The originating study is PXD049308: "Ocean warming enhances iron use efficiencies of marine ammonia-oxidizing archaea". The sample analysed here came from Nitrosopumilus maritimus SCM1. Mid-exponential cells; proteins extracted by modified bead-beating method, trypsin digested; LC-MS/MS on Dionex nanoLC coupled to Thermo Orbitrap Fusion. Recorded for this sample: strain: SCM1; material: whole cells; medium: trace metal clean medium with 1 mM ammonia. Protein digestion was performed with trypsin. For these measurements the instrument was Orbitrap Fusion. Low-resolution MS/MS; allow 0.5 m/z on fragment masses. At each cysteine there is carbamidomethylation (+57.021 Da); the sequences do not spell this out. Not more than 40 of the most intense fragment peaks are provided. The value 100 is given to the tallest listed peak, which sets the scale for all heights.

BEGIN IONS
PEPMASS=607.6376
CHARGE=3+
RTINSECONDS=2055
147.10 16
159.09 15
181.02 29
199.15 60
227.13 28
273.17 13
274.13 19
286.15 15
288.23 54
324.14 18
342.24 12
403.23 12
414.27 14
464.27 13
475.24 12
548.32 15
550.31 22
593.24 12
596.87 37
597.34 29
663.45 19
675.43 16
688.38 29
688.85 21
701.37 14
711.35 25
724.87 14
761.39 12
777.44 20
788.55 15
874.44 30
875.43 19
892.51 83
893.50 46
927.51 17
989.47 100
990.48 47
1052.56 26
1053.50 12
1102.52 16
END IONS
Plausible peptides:
- TGDTAPDFDLLGIDDKK - 0.90
Formula: C79H125N19O30; Explained intensity: 13%; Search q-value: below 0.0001; Organism: Nitrosopumilus maritimus; Measured neutral mass: 1819.891 Da
Matched peaks: 147.10 -> y1, 159.09 -> b2, 274.13 -> b3, 403.23 -> b8(2+), 593.24 -> b12-H2O(2+), 675.43 -> y6, 688.38 -> y12(2+), 788.55 -> y7